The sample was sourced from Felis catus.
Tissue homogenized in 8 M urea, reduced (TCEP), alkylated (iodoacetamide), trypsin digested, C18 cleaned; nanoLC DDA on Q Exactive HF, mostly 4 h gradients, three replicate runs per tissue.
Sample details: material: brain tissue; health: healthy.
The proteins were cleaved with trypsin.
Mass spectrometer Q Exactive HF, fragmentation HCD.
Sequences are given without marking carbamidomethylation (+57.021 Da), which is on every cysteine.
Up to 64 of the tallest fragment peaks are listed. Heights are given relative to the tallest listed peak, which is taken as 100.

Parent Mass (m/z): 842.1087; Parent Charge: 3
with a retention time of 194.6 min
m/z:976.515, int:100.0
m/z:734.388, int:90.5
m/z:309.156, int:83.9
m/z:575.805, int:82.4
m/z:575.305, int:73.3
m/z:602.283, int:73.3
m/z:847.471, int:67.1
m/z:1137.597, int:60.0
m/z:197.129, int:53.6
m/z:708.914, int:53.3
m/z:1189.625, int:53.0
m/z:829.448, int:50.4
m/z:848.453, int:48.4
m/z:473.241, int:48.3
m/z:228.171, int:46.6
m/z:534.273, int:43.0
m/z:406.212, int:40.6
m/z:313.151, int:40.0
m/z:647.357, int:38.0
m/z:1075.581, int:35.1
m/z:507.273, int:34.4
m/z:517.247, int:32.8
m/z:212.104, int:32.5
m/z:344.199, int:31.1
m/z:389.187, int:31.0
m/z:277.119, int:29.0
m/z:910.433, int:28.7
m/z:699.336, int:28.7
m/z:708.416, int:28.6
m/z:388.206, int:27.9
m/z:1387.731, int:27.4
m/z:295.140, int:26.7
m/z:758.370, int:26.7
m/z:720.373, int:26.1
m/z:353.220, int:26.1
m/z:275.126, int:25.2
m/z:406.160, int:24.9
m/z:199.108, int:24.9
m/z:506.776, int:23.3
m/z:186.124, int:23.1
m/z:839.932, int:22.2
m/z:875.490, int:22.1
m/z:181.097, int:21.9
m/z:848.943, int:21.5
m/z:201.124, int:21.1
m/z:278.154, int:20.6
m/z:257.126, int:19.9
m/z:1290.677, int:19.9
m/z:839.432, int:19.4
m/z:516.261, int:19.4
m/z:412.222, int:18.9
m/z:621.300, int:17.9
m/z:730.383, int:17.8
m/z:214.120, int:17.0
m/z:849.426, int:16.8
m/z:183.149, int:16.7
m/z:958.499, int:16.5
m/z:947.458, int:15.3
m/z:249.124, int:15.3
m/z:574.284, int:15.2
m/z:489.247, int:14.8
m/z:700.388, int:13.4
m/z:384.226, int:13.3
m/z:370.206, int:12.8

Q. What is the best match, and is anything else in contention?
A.
  VKPVFEEPPNPTNVELSLQQMK: very strong

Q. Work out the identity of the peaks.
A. 228.171 b2, 278.154 y2, 295.140 NPT-18 internal, 309.156 PPN internal, 313.151 NPT internal, 344.199 PVF internal, 389.187 y3-17, 406.160 FEE internal, 406.212 y3, 412.222 PTNV internal, 473.241 PVFE internal, 516.261 y4-18, 517.247 y4-17, 534.273 y4, 602.283 PVFEE internal, 621.300 PPNPTN internal, 647.357 y5, 699.336 PVFEEP internal, 734.388 y6, 829.448 b7, 839.432 b15^2+, 839.932 y15-17^2+, 847.471 y7, 958.499 y8-18, 976.515 y8, 1075.581 y9, 1137.597 b10, 1189.625 y10, 1290.677 y11, 1387.731 y12

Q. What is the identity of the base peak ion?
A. Assignment for m/z 976.515: y8, i.e. the last 8 residues (ELSLQQMK), charge 1+.

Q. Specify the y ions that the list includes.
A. y2, y3, y4, y5, y6, y7, y8, y9, y10, y11 and y12.

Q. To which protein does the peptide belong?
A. Tropomodulin 2 (NANS, A0ABI7ZNR4), residues 260 to 281.